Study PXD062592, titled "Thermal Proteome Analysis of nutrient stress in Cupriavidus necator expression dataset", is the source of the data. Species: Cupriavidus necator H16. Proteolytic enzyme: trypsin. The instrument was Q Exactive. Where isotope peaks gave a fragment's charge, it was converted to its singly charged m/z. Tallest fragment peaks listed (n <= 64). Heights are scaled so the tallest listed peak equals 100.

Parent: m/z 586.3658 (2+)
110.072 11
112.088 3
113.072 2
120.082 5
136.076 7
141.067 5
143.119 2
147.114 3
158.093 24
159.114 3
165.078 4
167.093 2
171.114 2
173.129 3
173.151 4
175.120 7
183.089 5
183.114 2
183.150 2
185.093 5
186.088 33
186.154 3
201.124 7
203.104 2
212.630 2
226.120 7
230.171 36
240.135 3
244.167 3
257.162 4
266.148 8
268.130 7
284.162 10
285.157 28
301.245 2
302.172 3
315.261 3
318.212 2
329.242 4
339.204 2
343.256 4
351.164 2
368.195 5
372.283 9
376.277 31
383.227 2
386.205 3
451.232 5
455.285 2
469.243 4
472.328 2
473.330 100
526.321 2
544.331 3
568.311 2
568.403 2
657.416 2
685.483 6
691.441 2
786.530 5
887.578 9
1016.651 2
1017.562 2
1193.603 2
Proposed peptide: NAVTTVLPK[+229.1629] (confident)
Mods: a TMT 6/10/11-plex tag on K9; Chemical formula: C50[13C]4H95N12[15N]O15; Calculated mass: 1170.7175 Da; Precursor error: -0.4 ppm; Protein: Sec translocon accessory complex subunit YajC (yajC, Q0K732); Protein positions: 94-102; Taxon: Cupriavidus necator; Neutral mass: 1170.717 Da; Order not fixed by the main ion series: N1-A2, V6-L7
Fragment annotation:
ion	m/z
internal AV-CO	143.119
a2	158.093
internal AV	171.114
internal VT-CO	173.129
internal VT-H2O	183.114
internal TT-H2O	185.093
b2	186.088
internal VT	201.124
internal TT	203.104
tag ion	230.171
a3	257.162
b3-NH3	268.130
internal VTT-H2O	284.162
b3	285.157
internal VTT	302.172
b4-H2O	368.195
y1	376.277
b4	386.205
b5-H2O	469.243
y2	473.330
b6-H2O	568.311
y3-H2O	568.403
y4	685.483
y5	786.530
y6	887.578